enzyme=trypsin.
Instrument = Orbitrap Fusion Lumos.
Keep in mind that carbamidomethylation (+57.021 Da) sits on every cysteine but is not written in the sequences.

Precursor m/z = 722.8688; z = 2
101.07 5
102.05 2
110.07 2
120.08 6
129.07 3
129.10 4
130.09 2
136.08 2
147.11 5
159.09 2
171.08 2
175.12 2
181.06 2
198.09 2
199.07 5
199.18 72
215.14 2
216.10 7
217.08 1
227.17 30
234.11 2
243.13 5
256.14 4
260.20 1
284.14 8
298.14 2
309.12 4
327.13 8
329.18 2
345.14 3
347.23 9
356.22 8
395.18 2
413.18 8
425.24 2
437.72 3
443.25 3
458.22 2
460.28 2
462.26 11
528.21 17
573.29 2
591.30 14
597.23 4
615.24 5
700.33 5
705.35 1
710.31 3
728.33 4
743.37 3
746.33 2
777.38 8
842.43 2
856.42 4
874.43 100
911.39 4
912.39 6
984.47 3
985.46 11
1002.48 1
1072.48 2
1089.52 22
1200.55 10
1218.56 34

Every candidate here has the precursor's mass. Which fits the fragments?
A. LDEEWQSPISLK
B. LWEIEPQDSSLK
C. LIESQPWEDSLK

C, that is, LIESQPWEDSLK. Per candidate, the matched b and y ions number 3 for A, 4 for B and 14 for C.

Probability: 99%
Labelled peaks:
y1 147.11
y2 260.20
y3 347.23
y4 462.26
y5 591.30
y6 777.38
y7 874.43
y7²⁺ 437.72
y8 1002.48
y9 1089.52
y10 1218.56
b2 227.17
b3 356.22
b4 443.25
y1-H2O 129.10
y1-NH3 130.09
y5-H2O 573.29
y7-H2O 856.42
y8-H2O 984.47
y8-NH3 985.46
y10-H2O 1200.55
b4-H2O 425.24
a2 199.18
int(SQ-H2O) 198.09
int(ES-H2O) 199.07
int(IE-CO) 215.14
int(SQ) 216.10
int(ES) 217.08
int(IE) 243.13
int(PW-CO) 256.14
int(PW) 284.14
int(ESQ-H2O) 327.13
int(ESQ) 345.14
int(PWE) 413.18
int(PWED) 528.21
int(PWEDS) 615.24
int(PWEDSL) 728.33
immonium Q 101.07
immonium E 102.05
immonium W 159.09